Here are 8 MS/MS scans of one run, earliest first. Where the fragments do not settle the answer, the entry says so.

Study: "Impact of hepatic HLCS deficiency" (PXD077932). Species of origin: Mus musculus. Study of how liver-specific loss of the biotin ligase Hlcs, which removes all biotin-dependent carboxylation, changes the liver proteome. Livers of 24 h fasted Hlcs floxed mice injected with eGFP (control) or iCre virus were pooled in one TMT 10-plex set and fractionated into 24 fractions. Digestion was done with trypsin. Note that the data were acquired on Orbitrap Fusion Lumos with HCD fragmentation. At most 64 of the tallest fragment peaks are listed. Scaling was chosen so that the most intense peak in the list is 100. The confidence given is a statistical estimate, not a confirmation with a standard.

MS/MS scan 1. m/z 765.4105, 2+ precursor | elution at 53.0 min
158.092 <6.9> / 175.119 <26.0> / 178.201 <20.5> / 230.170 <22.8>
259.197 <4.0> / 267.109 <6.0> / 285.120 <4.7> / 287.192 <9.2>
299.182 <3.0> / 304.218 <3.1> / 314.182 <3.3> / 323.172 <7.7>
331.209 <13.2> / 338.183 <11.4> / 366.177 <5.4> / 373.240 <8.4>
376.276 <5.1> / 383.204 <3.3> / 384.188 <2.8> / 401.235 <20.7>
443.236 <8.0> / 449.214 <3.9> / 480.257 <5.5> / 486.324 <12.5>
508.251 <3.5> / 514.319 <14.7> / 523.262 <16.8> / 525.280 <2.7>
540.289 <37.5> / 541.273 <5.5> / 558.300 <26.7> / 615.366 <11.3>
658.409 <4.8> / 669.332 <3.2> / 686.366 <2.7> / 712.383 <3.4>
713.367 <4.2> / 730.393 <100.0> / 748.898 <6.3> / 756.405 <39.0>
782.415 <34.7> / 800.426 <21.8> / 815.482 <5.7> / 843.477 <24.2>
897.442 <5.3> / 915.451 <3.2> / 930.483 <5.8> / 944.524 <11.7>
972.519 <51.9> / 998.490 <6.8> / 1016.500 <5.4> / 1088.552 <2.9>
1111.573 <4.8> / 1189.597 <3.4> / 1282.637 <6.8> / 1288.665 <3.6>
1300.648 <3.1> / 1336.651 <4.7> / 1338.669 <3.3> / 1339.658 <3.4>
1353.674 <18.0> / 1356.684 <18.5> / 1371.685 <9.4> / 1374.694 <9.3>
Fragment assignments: 175.119: y1 +R | 331.209: y3 +GV | 558.300: y5 +P(ox)N | 800.426: y7 +LE | 915.451: y8 +D | 1016.500: y9 +T | 287.192: b1 +(tmt)-G | 401.235: b2 +N | 514.319: b3 +L | 615.366: b4 +T | 730.393: b5 +D | 843.477: b6 +L | 972.519: b7 +E | 158.092: y1-NH3 | 314.182: y3-NH3 | 541.273: y5-NH3 | 669.332: y6-H2O | 782.415: y7-H2O | 897.442: y8-H2O | 998.490: y9-H2O | 1111.573: y10-H2O | 712.383: b5-H2O | 713.367: b5-NH3 | 1338.669: b11-NH3 | 259.197: a1 | 373.240: a2 | 486.324: a3 | 815.482: a6 | 944.524: a7 | 756.405: precursor-H2O^2 | 285.120: internal P(ox)NG | 384.188: internal P(ox)NGV | 230.170: whole tag
Leading candidate: (tmt)-GNLTDLEP(ox)NGVR
Probability correct: 0.70

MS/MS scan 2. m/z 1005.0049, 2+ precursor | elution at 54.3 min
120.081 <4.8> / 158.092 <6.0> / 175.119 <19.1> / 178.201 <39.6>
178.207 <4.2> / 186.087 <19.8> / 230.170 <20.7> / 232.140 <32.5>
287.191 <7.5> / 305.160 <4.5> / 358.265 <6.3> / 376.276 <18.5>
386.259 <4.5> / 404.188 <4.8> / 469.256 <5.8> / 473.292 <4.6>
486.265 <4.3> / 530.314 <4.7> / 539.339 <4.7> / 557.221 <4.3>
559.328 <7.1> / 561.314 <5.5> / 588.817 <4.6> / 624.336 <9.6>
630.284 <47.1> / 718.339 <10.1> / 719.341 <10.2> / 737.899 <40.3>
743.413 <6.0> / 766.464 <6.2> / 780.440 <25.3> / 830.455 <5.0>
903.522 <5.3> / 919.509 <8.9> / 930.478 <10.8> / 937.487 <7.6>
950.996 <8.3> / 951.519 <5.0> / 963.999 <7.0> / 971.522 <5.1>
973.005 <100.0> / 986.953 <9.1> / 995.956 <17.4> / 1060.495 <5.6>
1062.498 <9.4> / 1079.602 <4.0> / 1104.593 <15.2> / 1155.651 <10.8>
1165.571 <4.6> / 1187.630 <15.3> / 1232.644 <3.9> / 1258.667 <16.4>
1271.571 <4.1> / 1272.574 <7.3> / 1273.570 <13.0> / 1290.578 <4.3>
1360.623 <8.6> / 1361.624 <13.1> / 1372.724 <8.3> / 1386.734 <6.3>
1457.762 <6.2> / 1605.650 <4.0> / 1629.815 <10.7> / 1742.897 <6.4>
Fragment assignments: 175.119: y1 +R | 469.256: y3 +FF | 780.440: y6 +PIT | 561.314: y9^2 +GQR | 186.087: b2 +AN | 305.160: y2-NH3 | 919.509: y7-NH3 | 1104.593: y9-NH3 | 1165.571: b12-CH4SO | 158.092: a2 | 973.005: precursor-CH4SO^2 | 120.081: imm(F)
Leading candidate: ANIGDAQAM(ox)GQRPITFFR
Probability correct: 0.85
Residues whose order the peaks leave open: A1-N2, I3-M9, G10-R12, P13-T15

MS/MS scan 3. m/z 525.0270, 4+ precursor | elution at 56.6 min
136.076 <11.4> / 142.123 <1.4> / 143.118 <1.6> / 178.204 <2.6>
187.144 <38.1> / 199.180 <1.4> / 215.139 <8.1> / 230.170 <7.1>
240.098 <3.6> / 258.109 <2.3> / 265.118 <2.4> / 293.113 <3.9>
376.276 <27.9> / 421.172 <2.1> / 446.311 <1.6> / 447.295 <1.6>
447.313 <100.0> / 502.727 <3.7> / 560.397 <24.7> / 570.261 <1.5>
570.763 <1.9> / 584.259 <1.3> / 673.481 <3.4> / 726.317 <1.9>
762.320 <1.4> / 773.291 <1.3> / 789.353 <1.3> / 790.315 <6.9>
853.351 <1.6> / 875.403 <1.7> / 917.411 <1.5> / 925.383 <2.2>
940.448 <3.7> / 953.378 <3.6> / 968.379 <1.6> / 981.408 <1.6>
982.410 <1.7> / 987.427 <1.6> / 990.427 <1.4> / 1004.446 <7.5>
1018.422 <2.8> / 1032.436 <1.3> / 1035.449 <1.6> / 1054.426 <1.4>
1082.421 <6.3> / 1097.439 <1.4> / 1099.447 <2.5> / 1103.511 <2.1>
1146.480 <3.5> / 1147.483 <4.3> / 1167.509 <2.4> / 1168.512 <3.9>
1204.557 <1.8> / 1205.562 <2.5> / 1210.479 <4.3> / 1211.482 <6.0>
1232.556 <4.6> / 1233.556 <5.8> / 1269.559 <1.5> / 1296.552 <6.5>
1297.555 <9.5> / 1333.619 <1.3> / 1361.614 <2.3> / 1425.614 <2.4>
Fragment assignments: 376.276: y1 +K(tmt) | 447.313: y2 +A | 560.397: y3 +I | 673.481: y4 +L | 215.139: b2 +TL | 875.403: b7 | 1004.446: b8 +E | 502.727: b8^2 | 1167.509: b9 +Y | 584.259: b9^2 | 1296.552: b10 +E | 940.448: b8-CH4SO | 987.427: b8-NH3 | 1103.511: b9-CH4SO | 1232.556: b10-CH4SO | 187.144: a2 | 240.098: internal QE-H2O | 258.109: internal QE | 265.118: internal EY-CO | 293.113: internal EY | 421.172: internal QEY | 136.076: imm(Y) | 230.170: whole tag | 1233.556: b10-CH4SO isotope | 1297.555: b10 isotope
Leading candidate: TLNDM(ox)RQEYEQLIAK(tmt)
Probability correct: 0.99
Residues whose order the peaks leave open: T1-L2, N3-Q7

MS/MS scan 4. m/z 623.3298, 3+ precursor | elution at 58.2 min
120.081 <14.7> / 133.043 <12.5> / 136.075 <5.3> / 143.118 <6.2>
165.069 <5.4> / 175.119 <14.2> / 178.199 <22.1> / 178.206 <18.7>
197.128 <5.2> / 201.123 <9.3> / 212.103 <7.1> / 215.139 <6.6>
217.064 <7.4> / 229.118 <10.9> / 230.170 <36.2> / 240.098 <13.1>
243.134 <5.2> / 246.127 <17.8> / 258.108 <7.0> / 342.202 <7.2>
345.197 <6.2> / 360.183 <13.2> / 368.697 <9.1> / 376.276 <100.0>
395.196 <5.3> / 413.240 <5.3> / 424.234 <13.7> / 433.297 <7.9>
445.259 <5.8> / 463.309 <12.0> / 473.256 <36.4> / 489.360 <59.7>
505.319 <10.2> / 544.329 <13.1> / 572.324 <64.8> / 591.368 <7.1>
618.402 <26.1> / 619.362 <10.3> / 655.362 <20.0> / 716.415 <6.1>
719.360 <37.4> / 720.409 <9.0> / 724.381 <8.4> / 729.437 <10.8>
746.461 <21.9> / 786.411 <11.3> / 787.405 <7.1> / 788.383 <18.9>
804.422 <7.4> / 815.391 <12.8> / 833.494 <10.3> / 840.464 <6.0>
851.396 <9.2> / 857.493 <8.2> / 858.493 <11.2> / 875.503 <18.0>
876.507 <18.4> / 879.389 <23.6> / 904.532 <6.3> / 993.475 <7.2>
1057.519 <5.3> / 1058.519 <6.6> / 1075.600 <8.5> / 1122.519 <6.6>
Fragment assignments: 376.276: y1 +K(tmt) | 489.360: y2 +I | 618.402: y3 +E | 746.461: y4 +Q | 875.503: y5 +E | 345.197: b1 +(tmt)-D | 473.256: b2 +Q | 572.324: b3 +V | 719.360: b4 +M(ox) | 879.389: b5 +C(cam) | 729.437: y4-NH3 | 857.493: y5-H2O | 655.362: b4-CH4SO | 815.391: b5-CH4SO | 1057.519: b7-CH4SO | 445.259: a2 | 544.329: a3 | 851.396: a5 | 215.139: internal IE-CO | 240.098: internal EQ-H2O | 243.134: internal IE | 258.108: internal EQ | 133.043: imm(C(cam)) | 230.170: whole tag | 858.493: y5-H2O isotope | 876.507: y5 isotope | 1058.519: b7-CH4SO isotope
Leading candidate: (tmt)-DQVM(ox)C(cam)IEQEIK(tmt) selected as M+1
Probability correct: 0.99
Residues whose order the peaks leave open: none

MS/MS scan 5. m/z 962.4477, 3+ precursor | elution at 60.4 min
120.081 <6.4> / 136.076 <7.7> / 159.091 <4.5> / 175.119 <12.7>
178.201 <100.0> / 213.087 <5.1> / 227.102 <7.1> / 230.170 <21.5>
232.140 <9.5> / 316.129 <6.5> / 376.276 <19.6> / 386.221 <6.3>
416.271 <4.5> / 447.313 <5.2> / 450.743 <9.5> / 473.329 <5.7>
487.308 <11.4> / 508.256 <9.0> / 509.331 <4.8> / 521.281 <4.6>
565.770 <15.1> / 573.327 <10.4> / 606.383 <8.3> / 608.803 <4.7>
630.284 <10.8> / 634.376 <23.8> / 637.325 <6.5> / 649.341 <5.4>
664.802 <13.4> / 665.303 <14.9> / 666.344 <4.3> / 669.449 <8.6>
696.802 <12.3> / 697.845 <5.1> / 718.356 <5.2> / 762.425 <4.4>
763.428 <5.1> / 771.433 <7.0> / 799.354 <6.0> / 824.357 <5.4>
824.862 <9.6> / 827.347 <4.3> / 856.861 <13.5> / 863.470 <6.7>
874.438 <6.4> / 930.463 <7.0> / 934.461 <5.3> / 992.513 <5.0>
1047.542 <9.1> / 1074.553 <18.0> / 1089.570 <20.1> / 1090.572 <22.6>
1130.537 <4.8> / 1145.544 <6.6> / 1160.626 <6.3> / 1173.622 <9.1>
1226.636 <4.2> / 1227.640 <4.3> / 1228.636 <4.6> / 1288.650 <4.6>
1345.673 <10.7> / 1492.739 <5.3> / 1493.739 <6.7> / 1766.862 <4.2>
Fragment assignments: 175.119: y1 +R | 874.438: y7 | 1074.553: y9 +IS | 1173.622: y10 +V | 1288.650: y11 +D | 1345.673: y12 +G | 1492.739: y13 +F | 416.271: b2 +(tmt)-VS | 487.308: b3 +A | 634.376: b4 +F | 771.433: b5 +H | 386.221: b5^2 | 450.743: b6^2 +E | 508.256: b7^2 +D | 1130.537: b8 +D | 565.770: b8^2 | 696.802: b10^2 +M(ox)D | 630.284: b9-H2O^2 | 606.383: a4 | 120.081: imm(F) | 230.170: whole tag | 1493.739: y13 isotope
Leading candidate: (tmt)-VSAFHEDDM(ox)DFGDVISSQQEINR selected as M+1
Probability correct: 0.99
Residues whose order the peaks leave open: V1-S2, M9-D10, I15-S16, S17-N22

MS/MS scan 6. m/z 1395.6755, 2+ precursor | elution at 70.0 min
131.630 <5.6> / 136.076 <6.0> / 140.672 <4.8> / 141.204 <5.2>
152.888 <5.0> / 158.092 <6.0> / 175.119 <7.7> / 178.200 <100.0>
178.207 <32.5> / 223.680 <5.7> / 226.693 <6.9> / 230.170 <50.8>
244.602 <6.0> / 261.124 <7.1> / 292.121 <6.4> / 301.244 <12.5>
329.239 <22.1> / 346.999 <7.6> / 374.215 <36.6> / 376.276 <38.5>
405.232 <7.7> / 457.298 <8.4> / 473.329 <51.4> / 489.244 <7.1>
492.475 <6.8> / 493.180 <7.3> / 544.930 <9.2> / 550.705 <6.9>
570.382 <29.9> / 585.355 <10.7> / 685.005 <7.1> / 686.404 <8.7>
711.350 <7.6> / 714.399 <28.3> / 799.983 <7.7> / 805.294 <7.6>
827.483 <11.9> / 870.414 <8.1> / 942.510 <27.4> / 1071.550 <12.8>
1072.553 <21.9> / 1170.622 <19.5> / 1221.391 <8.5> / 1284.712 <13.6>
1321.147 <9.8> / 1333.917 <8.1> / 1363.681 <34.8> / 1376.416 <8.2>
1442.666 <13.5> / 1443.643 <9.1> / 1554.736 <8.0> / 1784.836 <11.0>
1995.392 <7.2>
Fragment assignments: 175.119: y1 +R | 374.215: y3 +QA | 489.244: y4 +D | 329.239: b1 +(tmt)-V | 457.298: b2 +Q | 585.355: b3 +Q | 714.399: b4 +E | 827.483: b5 +I | 942.510: b6 +D | 1071.550: b7 +E | 1170.622: b8 +V | 158.092: y1-NH3 | 1554.736: y14-CH4SO | 301.244: a1 | 686.404: a4 | 230.170: whole tag | 1072.553: b7 isotope
Leading candidate: (tmt)-VQQEIDEVIGQVQC(cam)PEM(ox)ADQAR selected as M+2
Probability correct: 0.85
Residues whose order the peaks leave open: I9-A18, Q20-A21

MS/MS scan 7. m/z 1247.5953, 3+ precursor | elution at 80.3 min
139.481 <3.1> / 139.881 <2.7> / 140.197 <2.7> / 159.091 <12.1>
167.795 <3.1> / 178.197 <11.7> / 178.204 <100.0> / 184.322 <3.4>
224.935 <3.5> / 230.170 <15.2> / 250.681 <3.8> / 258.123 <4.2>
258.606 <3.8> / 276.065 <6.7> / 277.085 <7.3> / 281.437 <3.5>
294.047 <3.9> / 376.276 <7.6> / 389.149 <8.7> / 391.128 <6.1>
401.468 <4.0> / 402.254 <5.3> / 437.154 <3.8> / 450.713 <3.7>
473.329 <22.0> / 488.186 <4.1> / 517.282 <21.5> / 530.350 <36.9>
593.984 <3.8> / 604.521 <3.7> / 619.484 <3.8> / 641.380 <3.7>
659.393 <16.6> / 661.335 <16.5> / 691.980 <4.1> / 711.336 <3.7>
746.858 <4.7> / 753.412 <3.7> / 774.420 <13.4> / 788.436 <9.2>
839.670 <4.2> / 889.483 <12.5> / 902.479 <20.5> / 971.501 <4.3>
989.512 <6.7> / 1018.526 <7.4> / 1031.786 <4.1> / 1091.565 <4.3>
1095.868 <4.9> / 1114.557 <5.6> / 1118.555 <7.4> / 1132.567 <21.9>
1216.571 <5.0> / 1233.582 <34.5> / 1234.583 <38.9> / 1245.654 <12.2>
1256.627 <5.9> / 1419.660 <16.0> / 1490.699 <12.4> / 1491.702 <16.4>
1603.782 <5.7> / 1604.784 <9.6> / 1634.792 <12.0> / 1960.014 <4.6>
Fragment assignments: 376.276: y1 +K(tmt) | 473.329: y2 +P | 530.350: y3 +G | 659.393: y4 +E | 788.436: y5 +E | 889.483: y6 +T | 1018.526: y7 +E | 1132.567: y8 +N | 1245.654: y9 +I | 402.254: b2 +(tmt)-AT | 517.282: b3 +D | 661.335: b5 +GS | 774.420: b6 +L | 902.479: b7 +Q | 989.512: b8 +S | 1118.555: b9 +E | 1233.582: b10 +D | 1419.660: b11 +W | 1490.699: b12 +A | 1603.782: b13 +L | 641.380: y4-H2O | 1114.557: y8-H2O | 971.501: b8-H2O | 258.123: internal WA | 276.065: internal C(cam)D | 277.085: internal M(ox)E | 389.149: internal IC(cam)D | 391.128: internal NM(ox)E | 159.091: imm(W) | 230.170: whole tag | 1234.583: b10 isotope | 1491.702: b12 isotope | 1604.784: b13 isotope
Leading candidate: (tmt)-ATDGSLQSEDWALNM(ox)EIC(cam)DIINETEEGPK(tmt) selected as M+1
Probability correct: 0.95
Residues whose order the peaks leave open: A1-T2, G4-S5, N14-I20

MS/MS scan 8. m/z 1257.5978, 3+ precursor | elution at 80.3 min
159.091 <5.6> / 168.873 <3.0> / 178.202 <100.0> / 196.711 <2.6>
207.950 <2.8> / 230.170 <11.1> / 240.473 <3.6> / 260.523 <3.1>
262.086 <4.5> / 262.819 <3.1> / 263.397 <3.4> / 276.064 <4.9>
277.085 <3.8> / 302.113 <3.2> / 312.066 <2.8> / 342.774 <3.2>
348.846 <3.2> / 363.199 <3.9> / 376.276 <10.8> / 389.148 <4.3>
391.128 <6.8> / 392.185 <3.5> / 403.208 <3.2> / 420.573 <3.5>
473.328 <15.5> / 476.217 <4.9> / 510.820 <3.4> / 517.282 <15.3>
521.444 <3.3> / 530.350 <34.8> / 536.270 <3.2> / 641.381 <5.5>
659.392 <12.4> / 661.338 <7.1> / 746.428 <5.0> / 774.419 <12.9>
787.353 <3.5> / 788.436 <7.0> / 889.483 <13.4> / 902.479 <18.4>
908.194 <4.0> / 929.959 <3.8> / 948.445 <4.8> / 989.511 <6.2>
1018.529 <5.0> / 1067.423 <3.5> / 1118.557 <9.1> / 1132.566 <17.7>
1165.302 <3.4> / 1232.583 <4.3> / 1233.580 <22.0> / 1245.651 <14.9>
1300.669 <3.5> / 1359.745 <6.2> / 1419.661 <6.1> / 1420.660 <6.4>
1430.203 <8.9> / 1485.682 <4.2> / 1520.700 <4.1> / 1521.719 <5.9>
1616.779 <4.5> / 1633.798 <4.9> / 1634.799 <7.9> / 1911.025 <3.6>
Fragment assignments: 376.276: y1 +K(tmt) | 473.328: y2 +P | 530.350: y3 +G | 659.392: y4 +E | 788.436: y5 +E | 889.483: y6 +T | 1018.529: y7 +E | 1132.566: y8 +N | 1245.651: y9 +I | 517.282: b3 +(tmt)-ATD | 661.338: b5 +GS | 774.419: b6 +L | 902.479: b7 +Q | 989.511: b8 +S | 1118.557: b9 +E | 1233.580: b10 +D | 1419.661: b11 +W | 1520.700: b12 +T | 1633.798: b13 +L | 641.381: y4-H2O | 929.959: y14-NH3^2 | 746.428: a6 | 262.086: internal NM(ox) | 276.064: internal C(cam)D | 277.085: internal M(ox)E | 302.113: internal DW | 389.148: internal IC(cam)D | 391.128: internal NM(ox)E | 476.217: internal TLNM(ox) | 159.091: imm(W) | 230.170: whole tag | 1420.660: b11 isotope | 1634.799: b13 isotope
Leading candidate: (tmt)-ATDGSLQSEDWTLNM(ox)EIC(cam)DIINETEEGPK(tmt) selected as M+1
Probability correct: 0.75
Close rivals: (tmt)-ATDGSLQSEDWTLN(deam)M(ox)EIC(cam)DIINETEEGPK(tmt), 0.20
Either deamidation, or the instrument picked a heavier isotope.